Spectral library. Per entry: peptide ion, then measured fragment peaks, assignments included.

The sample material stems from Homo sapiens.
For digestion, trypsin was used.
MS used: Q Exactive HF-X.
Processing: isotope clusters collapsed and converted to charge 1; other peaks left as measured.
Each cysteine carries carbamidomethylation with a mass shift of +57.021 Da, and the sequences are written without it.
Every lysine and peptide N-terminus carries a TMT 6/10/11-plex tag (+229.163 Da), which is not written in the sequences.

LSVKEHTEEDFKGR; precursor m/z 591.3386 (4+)
110.072 199 immonium H
112.087 45 immonium R-NH3
120.081 70 immonium F
136.076 73
155.126 45
156.124 59
158.093 55 y1-NH3
158.137 52
173.150 73
175.119 203 y1
176.160 51
186.153 49
188.160 63
214.197 56
230.171 841 intact tag
248.182 46
315.260 49 a1
333.217 40
343.255 63 b1
361.212 95
363.207 40
376.277 103
430.287 48 b2
558.346 40
582.698 41
622.381 46
721.449 65
736.469 498 y4
820.517 51
851.495 71 y5
886.614 53 b4
981.540 44
987.662 46 a5
1015.658 172 b5
1023.600 79
1025.045 99
1025.592 90
1027.054 76
1027.612 47
1095.722 41
1112.751 52
1124.723 65 a6
1152.717 109 b6
1181.721 939
1182.172 742
1182.613 329
1210.629 75 y8
1348.690 48
1383.810 40
1524.942 76
1551.869 68
1626.880 185 b10
1639.975 54
1707.993 233
1773.006 112
1889.120 47
2000.148 75
2021.090 69
2031.071 66
2035.080 46
2134.172 65
2188.196 240
2206.212 999
2345.323 90
Reliability: 0.99

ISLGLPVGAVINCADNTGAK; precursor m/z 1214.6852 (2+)
169.134 59 internal PV-CO
173.150 52
175.157 24
176.160 42
186.153 31
188.160 32
197.129 37 internal PV
228.135 43 internal IN
229.167 19
230.171 866 intact tag
254.150 72 internal PVG
258.145 44 internal SLG
275.081 18 internal NC
297.194 38
315.260 297 a1
325.188 155 internal PVGA
343.255 397 b1
376.276 329 y1
396.261 49
402.292 40 a2
412.276 40 b2-H2O
424.256 124 internal PVGAV
430.287 412 b2
447.313 103 y2
461.145 19 internal NCAD
504.335 249 y3
509.346 18
515.376 111 a3
525.361 49 b3-H2O
537.340 47 internal PVGAVI
543.371 241 b3
572.398 21 a4
600.393 999 b4
605.383 139 y4
651.383 19
685.482 321 a5
702.399 33 y5-NH3
713.477 628 b5
719.426 317 y5
810.531 52 b6
834.453 87 y6
881.604 26 a7
905.491 73 y7
909.599 82 b7
966.620 69 b8
1009.661 21 a9
1037.657 100 b9
1065.521 75 y8
1136.726 70 b10
1162.541 32 y9-NH3
1179.564 136 y9
1249.809 25 b11
1275.626 19 y10-NH3
1292.646 94 y10
1391.717 41 y11
1462.751 22 y12
1502.752 18 y13-NH3
1519.774 76 y13
1698.875 44 y15-NH3
1709.948 19 b15
1715.896 173 y15
2272.238 28
2411.349 29
2428.367 110 precursor
Reliability: 0.99

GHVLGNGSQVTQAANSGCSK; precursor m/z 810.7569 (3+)
101.071 225 immonium Q
110.072 51 immonium H
173.150 51
175.120 91
183.113 44 internal VT-H2O
201.124 43 internal VT
202.083 54 internal NS
216.099 60 internal SQ
230.114 151 internal TQ
230.171 701 intact tag
287.192 66 b1
301.152 101 internal TQA
311.172 95
376.277 336 y1
396.256 76 a2
424.252 449 b2
463.309 400 y2
475.773 129
495.325 124 a3
517.293 45
523.321 756 b3
624.343 51
636.405 513 b4
680.362 463 y4
693.427 217 b5
747.387 61
767.394 457 y5
779.474 74 a6
807.470 394 b6
864.410 101 y6-NH3
864.490 600 b7
881.437 472 y6
906.498 48
916.485 102
923.528 149 a8
933.513 644 b8-H2O
935.444 109 y7-NH3
951.524 501 b8
952.471 433 y7
968.550 307
1006.483 84 y8-NH3
1023.512 370 y8
1044.547 132
1051.587 200 a9
1061.570 876 b9-H2O
1079.582 999 b9
1133.626 47
1134.547 71 y9-NH3
1150.650 88 a10
1151.558 58
1161.627 77 b10-NH3
1178.652 436 b10
1245.671 281
1252.616 163 y10
1261.688 337 b11-H2O
1268.647 54
1279.702 132 b11
1389.744 56 b12-H2O
1407.757 81 b12
1463.911 50
1478.798 67 b13
2928.380 73
3081.520 133
3084.530 226
Reliability: 0.99